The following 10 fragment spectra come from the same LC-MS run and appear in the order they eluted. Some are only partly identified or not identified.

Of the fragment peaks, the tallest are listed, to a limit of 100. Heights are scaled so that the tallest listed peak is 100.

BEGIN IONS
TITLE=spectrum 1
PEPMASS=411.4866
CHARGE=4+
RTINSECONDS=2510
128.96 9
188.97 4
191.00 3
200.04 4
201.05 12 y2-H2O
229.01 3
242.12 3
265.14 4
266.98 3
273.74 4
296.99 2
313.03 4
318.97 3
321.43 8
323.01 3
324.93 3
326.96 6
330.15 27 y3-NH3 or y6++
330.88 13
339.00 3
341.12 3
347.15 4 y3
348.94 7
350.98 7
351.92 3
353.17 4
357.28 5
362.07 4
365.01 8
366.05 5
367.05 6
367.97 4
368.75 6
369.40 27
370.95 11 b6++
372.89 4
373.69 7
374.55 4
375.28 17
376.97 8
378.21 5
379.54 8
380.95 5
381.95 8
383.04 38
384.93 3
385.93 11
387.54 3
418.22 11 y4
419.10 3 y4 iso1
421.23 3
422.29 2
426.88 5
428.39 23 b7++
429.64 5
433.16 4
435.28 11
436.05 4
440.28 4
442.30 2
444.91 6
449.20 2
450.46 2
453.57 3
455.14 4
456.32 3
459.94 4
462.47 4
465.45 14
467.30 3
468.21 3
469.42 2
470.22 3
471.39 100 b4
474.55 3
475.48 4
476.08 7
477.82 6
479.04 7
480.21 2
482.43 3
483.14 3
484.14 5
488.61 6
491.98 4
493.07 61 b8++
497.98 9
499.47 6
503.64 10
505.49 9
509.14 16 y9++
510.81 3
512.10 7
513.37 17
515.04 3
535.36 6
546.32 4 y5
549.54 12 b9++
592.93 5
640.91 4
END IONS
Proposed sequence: DAKRRLDELKAKAE - confident
Formula: C69H123N23O23 | Cleavages seen: 8 of 13 | Residues the ladder does not order: D1-R4, K12-E14

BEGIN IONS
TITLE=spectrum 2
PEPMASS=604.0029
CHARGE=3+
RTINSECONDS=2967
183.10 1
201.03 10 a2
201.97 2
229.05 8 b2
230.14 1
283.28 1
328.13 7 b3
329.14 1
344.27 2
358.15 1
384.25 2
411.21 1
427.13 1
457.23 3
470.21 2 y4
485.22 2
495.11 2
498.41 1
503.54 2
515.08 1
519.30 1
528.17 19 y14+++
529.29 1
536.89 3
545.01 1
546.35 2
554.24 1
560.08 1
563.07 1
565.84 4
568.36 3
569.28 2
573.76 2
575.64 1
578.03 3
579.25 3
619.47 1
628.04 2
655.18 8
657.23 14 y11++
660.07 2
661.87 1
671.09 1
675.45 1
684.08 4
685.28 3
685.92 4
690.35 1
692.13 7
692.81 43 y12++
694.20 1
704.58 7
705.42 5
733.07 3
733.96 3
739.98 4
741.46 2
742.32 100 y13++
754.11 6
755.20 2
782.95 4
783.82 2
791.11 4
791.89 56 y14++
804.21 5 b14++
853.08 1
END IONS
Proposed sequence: DLVVALQRTSTRHEKG - probable
Formula: C76H132N26O25 | Cleavages seen: 6 of 15 | Residues the ladder does not order: D1-L2, L6-R12, H13-E14, K15-G16

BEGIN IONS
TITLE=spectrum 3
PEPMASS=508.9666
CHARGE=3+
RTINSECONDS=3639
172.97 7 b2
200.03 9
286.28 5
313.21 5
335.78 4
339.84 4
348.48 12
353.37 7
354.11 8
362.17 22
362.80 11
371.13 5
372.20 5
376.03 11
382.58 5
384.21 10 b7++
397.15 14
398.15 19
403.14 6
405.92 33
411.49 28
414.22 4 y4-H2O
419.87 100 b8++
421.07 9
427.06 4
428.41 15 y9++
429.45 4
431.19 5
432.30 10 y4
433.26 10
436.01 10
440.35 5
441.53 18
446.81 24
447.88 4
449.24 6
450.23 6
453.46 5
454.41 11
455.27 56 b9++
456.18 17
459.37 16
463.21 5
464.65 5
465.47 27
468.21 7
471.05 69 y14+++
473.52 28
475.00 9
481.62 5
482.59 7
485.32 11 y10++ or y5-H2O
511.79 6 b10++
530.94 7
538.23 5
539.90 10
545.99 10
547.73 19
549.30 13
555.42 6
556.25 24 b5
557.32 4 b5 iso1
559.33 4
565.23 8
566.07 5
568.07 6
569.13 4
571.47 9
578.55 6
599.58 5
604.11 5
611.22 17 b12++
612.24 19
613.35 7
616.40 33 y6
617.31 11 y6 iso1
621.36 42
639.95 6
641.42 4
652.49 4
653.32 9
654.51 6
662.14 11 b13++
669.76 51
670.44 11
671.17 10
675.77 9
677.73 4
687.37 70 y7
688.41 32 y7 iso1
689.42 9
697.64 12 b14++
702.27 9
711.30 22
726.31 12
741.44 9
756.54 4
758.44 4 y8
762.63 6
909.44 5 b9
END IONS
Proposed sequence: DGKRVNPAAIAKTAL - confident
Formula: C66H117N21O20 | Cleavages seen: 12 of 14 | Residues the ladder does not order: K3-V5

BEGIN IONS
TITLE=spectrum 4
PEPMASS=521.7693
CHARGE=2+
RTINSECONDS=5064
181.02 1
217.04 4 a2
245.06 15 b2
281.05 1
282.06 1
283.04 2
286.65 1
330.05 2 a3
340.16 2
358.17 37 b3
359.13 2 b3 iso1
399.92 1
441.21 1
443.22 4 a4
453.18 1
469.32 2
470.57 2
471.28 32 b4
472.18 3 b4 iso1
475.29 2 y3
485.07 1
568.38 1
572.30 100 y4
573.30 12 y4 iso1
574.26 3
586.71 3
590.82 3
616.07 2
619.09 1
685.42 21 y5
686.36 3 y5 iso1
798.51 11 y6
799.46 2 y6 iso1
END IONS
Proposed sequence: DELLPNWR - confident
Formula: C47H71N13O14 | Cleavages seen: 4 of 7 | Residues the ladder does not order: D1-E2, N6-R8

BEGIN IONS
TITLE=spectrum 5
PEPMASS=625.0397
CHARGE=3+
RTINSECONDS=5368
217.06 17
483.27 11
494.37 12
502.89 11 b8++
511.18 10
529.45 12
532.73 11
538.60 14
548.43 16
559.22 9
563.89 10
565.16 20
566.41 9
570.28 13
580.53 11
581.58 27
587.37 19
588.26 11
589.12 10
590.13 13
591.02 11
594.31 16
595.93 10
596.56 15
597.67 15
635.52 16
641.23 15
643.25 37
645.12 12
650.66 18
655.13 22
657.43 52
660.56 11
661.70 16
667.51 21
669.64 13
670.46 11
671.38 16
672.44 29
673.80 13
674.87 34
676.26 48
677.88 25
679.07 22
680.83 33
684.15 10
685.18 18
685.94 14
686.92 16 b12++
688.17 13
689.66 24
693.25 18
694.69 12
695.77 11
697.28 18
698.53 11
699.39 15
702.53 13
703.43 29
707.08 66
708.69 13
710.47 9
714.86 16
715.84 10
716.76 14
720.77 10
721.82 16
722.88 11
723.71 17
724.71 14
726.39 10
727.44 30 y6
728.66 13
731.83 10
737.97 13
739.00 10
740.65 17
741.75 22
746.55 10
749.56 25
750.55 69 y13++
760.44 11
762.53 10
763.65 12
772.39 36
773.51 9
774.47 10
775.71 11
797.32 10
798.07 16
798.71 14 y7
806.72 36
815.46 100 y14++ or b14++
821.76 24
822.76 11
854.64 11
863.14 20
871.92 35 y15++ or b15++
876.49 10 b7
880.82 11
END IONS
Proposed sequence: MLEARFQQAALLKKLL - confident
Formula: C86H149N23O21S | Cleavages seen: 6 of 15 | Residues the ladder does not order: M1-E3, A4-Q7, K13-L16

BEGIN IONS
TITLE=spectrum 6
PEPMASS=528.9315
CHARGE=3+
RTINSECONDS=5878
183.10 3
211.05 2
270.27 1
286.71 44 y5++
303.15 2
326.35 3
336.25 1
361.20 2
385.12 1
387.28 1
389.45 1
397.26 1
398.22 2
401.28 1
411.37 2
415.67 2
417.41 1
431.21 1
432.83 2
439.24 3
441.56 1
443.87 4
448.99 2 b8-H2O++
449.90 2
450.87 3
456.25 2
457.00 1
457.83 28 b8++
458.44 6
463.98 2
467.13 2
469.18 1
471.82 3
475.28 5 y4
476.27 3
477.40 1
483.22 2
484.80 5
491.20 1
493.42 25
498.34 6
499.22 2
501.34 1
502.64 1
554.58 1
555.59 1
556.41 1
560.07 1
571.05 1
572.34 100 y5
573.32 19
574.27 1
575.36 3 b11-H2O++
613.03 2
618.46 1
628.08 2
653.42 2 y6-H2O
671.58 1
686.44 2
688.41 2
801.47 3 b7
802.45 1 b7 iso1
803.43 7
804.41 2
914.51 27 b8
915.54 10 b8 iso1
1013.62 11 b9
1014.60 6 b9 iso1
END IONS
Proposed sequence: DGFRPIDLVPGDFH - confident
Formula: C73H105N19O21 | Cleavages seen: 4 of 13 | Residues the ladder does not order: D1-D7, G11-H14

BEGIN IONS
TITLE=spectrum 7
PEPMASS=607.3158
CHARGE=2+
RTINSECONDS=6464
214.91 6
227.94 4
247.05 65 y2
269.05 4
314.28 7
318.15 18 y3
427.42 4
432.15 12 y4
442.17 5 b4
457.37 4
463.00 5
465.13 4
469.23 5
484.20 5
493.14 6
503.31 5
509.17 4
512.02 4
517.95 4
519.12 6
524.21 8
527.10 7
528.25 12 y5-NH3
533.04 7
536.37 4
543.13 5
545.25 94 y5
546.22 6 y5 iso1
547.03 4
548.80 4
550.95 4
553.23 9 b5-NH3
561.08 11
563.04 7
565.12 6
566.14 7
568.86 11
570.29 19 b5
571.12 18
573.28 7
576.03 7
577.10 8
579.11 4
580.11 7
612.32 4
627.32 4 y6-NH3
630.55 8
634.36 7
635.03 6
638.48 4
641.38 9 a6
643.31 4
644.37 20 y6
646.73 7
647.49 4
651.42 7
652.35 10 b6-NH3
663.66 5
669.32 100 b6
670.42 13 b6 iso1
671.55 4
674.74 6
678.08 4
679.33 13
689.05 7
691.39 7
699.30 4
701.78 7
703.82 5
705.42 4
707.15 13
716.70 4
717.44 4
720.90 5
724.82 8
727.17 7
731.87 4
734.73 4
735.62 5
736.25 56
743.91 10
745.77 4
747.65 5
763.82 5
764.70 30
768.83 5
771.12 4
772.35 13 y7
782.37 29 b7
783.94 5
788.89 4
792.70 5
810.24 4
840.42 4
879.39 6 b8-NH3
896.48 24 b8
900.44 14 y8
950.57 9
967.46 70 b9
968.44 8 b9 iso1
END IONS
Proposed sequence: DVVQQVLNAPM - confident
Formula: C52H88N14O17S | Cleavages seen: 7 of 10 | Residues the ladder does not order: D1-V3, P10-M11

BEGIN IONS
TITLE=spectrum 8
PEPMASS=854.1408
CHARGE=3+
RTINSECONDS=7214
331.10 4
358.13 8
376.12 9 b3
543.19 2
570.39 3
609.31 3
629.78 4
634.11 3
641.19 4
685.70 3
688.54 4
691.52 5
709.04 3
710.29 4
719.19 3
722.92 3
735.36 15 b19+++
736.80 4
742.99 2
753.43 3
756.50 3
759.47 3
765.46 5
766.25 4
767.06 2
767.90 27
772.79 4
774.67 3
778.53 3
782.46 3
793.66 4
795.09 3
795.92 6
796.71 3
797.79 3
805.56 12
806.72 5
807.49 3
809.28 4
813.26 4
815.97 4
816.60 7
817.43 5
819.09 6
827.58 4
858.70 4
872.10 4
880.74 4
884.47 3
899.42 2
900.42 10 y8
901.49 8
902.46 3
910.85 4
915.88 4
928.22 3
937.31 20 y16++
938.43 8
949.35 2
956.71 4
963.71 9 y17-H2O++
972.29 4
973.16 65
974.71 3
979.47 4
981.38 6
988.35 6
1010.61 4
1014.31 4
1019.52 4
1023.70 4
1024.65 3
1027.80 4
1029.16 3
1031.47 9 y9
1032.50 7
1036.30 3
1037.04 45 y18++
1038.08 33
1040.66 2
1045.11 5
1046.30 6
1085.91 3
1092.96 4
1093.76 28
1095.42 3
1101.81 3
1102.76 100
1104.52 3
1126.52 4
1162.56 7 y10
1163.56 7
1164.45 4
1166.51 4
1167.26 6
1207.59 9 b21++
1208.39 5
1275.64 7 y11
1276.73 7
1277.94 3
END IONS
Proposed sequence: DLFIKAIQRTVLMMGSRIEPIE - confident
Formula: C114H194N30O32S2 | Cleavages seen: 9 of 21 | Residues the ladder does not order: D1-F3, K5-A6, I7-V11, G15-E19, P20-I21

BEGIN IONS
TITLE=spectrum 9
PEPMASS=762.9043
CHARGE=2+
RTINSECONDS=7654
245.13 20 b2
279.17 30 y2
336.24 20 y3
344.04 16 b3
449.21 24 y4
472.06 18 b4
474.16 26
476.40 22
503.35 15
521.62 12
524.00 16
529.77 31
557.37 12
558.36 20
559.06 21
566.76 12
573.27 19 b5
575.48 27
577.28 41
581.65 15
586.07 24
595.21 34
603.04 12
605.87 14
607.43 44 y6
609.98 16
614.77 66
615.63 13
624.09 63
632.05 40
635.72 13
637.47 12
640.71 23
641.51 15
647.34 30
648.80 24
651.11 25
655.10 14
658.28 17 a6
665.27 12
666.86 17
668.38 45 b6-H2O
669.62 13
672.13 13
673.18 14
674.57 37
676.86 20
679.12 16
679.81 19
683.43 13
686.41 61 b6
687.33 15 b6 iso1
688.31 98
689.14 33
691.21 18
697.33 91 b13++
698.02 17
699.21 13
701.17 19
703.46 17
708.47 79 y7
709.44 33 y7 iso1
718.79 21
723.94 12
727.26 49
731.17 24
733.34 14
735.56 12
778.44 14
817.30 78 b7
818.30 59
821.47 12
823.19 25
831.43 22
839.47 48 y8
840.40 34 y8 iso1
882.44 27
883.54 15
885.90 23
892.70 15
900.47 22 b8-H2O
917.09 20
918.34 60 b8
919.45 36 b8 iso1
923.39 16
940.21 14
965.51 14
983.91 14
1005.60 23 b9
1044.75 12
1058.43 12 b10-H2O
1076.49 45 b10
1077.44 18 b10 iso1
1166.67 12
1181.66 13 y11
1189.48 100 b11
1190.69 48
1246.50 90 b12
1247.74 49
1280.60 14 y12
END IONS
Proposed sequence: DEVKTLMTSALGFL - confident
Formula: C68H113N15O22S | Cleavages seen: 12 of 13 | Residues the ladder does not order: D1-E2

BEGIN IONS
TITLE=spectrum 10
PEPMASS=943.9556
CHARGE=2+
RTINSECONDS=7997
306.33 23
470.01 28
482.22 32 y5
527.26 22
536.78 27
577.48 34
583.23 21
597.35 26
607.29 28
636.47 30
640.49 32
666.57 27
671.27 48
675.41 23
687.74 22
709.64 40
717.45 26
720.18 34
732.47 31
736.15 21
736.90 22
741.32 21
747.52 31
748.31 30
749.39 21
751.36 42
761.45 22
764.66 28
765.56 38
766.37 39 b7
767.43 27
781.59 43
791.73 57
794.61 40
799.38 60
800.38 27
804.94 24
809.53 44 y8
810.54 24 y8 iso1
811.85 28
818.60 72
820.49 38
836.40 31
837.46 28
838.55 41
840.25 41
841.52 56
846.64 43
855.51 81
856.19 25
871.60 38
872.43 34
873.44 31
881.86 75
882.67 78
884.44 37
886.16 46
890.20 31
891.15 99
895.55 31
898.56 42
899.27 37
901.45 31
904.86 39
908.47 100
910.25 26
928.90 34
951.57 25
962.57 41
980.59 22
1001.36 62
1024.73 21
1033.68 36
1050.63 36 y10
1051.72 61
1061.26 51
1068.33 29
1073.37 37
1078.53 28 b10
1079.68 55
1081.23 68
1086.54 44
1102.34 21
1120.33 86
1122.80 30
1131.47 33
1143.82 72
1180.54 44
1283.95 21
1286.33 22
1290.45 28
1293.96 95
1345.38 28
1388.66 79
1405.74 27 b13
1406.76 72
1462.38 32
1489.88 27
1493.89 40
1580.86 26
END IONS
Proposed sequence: DYGEDSVALQTLLSSFAA - possible

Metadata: Sample: Schizosaccharomyces pombe OY26. Cells lysed in RIPA with protease inhibitors, short in-gel run on 4-12% Bis-Tris gel, reduction/alkylation, in-gel digestion (AspN or GluC, 16 h), C18 StageTip desalting; nanoLC C18 110 min gradient, Orbitrap Elite, top-20 CID in ion trap. Sample details: strain: oy26; material: whole cell lysate; extract: in-gel digest with AspN. Peptides were produced with Asp-N as the protease. Recorded with CID fragmentation (instrument: LTQ Orbitrap Elite). Fragments were measured at unit resolution, so match them within 0.5 m/z.